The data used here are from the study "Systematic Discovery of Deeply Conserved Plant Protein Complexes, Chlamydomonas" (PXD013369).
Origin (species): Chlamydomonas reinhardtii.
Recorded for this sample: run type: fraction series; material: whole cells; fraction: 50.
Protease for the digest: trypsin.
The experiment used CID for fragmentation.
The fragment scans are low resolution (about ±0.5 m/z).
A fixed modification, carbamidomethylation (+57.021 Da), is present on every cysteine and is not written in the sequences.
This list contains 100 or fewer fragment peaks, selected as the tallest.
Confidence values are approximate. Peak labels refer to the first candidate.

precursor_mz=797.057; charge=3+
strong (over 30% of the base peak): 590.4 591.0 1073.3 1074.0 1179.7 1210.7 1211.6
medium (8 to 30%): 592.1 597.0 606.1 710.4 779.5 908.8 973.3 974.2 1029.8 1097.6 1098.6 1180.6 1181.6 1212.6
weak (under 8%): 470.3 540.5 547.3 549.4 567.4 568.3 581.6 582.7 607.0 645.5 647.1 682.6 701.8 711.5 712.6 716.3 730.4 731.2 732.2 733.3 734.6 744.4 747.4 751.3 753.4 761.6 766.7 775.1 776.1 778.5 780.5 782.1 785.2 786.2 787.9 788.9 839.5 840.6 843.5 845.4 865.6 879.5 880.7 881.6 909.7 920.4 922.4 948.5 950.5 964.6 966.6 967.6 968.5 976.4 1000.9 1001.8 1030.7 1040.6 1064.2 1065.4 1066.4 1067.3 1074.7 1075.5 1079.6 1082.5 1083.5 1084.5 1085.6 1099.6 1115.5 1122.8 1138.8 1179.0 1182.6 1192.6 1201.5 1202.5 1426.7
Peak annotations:
y5: 547.3
y6: 710.4
y7: 839.5
y8: 967.6
y9: 1082.5
y10: 1179.7
y10++: 590.4
y16++: 908.8
y17++: 973.3
y18++: 1029.8
y19++: 1073.3
b9: 1040.6
b10: 1097.6
b11: 1210.7
y8-NH3: 950.5
b11-H2O++: 597.0
b11++ or y16+++: 606.1
y6 13C: 711.5
y8 13C: 968.5
y9 13C: 1083.5
b10 13C: 1098.6
y10 13C: 1180.6
b11 13C: 1211.6
Putative peptide: LMSIESEHLGIPDQEYSAEIK 99%
PTMs: none
Chemical formula: C104H165N25O37S
Theoretical neutral mass: 2388.1519 Da
Share of listed intensity explained: 54%
Cleavages seen: 12 of 20
Taxon: Chlamydomonas reinhardtii
Precursor neutral mass: 2388.149 Da